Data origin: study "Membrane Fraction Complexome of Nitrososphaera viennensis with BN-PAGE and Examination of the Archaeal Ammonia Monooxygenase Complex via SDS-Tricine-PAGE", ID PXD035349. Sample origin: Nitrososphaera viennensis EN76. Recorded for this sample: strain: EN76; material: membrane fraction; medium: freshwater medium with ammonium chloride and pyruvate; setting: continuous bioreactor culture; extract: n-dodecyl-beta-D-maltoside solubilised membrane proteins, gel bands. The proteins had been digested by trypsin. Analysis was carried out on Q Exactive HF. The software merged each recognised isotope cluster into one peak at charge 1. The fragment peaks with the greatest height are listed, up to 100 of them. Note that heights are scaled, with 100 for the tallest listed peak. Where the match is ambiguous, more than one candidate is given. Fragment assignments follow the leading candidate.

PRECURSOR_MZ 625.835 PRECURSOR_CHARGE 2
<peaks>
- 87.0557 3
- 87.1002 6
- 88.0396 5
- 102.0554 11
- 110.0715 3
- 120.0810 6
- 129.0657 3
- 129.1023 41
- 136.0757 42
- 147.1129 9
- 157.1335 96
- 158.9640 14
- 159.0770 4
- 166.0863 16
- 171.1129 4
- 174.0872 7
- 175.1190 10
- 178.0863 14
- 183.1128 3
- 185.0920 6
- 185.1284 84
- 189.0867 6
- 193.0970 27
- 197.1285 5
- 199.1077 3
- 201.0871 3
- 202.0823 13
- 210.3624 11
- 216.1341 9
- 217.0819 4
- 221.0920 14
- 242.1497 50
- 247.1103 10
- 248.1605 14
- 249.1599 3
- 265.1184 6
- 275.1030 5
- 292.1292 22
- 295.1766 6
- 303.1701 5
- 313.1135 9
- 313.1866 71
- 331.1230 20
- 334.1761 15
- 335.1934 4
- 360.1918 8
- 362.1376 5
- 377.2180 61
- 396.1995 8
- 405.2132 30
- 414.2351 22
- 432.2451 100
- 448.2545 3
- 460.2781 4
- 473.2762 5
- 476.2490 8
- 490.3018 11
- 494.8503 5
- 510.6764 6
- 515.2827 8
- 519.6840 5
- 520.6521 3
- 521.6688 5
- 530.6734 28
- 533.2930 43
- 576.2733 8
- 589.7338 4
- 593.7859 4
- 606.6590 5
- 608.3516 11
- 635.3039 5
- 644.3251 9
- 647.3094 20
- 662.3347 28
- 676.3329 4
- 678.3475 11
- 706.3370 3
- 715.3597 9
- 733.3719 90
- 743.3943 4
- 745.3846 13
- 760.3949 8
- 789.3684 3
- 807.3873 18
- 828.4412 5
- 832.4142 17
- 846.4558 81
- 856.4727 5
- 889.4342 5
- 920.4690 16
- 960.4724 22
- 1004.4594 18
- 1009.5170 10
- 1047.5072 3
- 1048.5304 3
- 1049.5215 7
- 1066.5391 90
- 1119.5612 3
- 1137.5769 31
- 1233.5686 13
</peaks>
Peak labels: 432.2451 (y4) | 157.1335 (a2) | 1066.5391 (y10) | 733.3719 (y7) | 185.1284 (b2) | 846.4558 (y8) | 313.1866 (internal-PSK) | 377.2180 (a4) | 242.1497 (b3) | 533.2930 (y5) | 136.0757 (imm(Y)) | 1137.5769 (y11) | 405.2132 (b4) | 662.3347 (y6) | 193.0970 (internal-GY-CO) | 292.1292 (internal-AGY) | 414.2351 (y4-H2O) | 334.1761 (internal-GYL) | 248.1605 (y2) | 221.0920 (internal-GY) | 102.0554 (y1-H2O) | 1009.5170 (y9) | 715.3597 (y7-H2O) | 216.1341 (internal-SK) | 644.3251 (y6-H2O) | 515.2827 (y5-H2O) | 1049.5215 (y10-NH3) | 295.1766 (internal-PSK-H2O) | 185.0920 (internal-PS) | 828.4412 (y8-H2O) | 335.1934 (y3) | 171.1129 (internal-TP-CO) | 201.0871 (internal-AE) | 1048.5304 (y10-H2O) | 1119.5612 (y11-H2O) | 129.0657 (internal-AG) | 199.1077 (internal-TP)
Hits: {"LAGYLAETPSKT": 0.99}
Calculated mass: 1249.6554 Da
Explained intensity: 66%
From protein: Uncharacterized protein (NVIE_027570, A0A060HKJ2)
Location: 346-357
Taxon: Nitrososphaera viennensis
Precursor neutral mass: 1249.655 Da
Residues whose order the peaks leave open: K11-T12